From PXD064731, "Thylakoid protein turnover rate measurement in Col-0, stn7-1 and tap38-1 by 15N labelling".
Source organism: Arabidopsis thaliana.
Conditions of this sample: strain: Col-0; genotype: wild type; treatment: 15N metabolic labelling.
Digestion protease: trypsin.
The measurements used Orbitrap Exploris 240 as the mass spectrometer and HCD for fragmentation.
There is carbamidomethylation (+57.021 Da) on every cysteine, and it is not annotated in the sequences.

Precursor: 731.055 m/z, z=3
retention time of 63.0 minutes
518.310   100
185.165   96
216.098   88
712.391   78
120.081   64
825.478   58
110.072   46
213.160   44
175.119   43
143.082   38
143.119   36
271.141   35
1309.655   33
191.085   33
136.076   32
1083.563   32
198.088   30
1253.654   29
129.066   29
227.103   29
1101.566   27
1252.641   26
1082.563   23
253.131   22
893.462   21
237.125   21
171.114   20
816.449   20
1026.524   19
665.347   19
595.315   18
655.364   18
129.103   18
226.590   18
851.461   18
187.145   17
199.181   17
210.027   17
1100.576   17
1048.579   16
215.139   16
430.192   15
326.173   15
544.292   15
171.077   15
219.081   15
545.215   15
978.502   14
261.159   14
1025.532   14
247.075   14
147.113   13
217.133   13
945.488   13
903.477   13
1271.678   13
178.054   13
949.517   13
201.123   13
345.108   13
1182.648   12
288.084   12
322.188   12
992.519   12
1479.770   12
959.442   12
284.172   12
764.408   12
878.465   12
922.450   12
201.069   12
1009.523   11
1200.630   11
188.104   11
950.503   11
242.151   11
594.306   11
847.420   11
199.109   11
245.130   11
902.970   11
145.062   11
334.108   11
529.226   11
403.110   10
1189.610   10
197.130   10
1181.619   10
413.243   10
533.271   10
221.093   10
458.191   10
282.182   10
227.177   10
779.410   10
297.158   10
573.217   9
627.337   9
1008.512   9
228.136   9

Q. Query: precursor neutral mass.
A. It is 2190.143 Da, since (m/z − 1.00728) × 3 gives that value.

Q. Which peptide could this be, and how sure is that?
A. VLSSPEVGIGPYVEVAFYHK 0.99

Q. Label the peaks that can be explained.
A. 110.072: imm(H), 120.081: imm(F), 129.103: y1-H2O, 136.076: imm(Y), 147.113: y1, 185.165: a2, 213.160: b2, 228.136: internal-GIG, 282.182: b3-H2O, 284.172: y2, 326.173: internal-PEV, 594.306: y4, 595.315: b6-H2O, 665.347: y5, 712.391: b7, 764.408: y6, 893.462: y7, 902.970: y16++, 903.477: y16++ iso1, 992.519: y8, 1181.619: b12-H2O, 1252.641: y10, 1253.654: y10 iso1, 1309.655: y11, 1479.770: y13

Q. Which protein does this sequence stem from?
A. (thale cress) hypothetical protein (AT9943_LOCUS9770, A0A7G2EEM9), residues 228 to 247; number of other genes with the same peptide: 3.